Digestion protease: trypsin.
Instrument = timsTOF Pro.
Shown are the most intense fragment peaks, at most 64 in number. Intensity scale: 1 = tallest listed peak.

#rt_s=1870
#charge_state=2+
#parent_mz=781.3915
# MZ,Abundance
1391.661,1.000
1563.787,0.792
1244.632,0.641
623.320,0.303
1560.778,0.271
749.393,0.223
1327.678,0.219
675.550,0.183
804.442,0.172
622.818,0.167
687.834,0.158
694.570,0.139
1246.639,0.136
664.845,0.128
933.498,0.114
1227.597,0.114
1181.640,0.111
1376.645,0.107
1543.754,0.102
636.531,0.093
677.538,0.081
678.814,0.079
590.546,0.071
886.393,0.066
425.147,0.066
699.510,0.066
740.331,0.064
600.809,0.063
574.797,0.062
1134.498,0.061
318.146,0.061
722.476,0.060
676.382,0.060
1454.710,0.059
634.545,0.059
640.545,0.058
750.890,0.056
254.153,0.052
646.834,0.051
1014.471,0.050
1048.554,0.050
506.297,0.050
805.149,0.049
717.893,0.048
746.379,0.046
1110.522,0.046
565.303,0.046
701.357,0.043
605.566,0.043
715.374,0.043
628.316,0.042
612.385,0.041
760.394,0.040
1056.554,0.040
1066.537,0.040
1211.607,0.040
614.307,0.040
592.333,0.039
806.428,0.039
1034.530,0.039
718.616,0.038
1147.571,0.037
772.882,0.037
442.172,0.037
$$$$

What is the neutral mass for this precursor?
The neutral mass is 1560.768 Da, from (m/z − 1.00728) × 2.

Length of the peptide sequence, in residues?
It contains 13 residues.

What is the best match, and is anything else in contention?
AVM(+15.99)PNTQQQM(+15.99)LLR (99%)

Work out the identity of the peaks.
| m/z | ion |
|---|---|
| 676.382 | y5 |
| 804.442 | y6 |
| 1147.571 | y9 |
| 1244.632 | y10 |
| 622.818 | y10++ |
| 1391.661 | y11 |
| 318.146 | b3 |
| 886.393 | b8 |
| 1014.471 | b9 |
| 565.303 | y9-H2O++ |
| 1227.597 | y10-NH3 |
| 614.307 | y10-NH3++ |
| 687.834 | y11-NH3++ |
| 740.331 | b7-H2O |
| 749.393 | p-CH4SO++ |
| 772.882 | p-NH3++ |

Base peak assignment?
At m/z 1391.661 the ion is y11, which denotes the last 11 residues (MPNTQQQMLLR), charge 1+.

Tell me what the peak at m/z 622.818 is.
m/z 622.818 represents y10++, namely the last 10 residues (PNTQQQMLLR), charge 2+.

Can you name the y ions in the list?
y5, y6, y9, y10 and y11.

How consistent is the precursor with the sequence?
Calculated m/z: 781.3949; error: -4.3 ppm.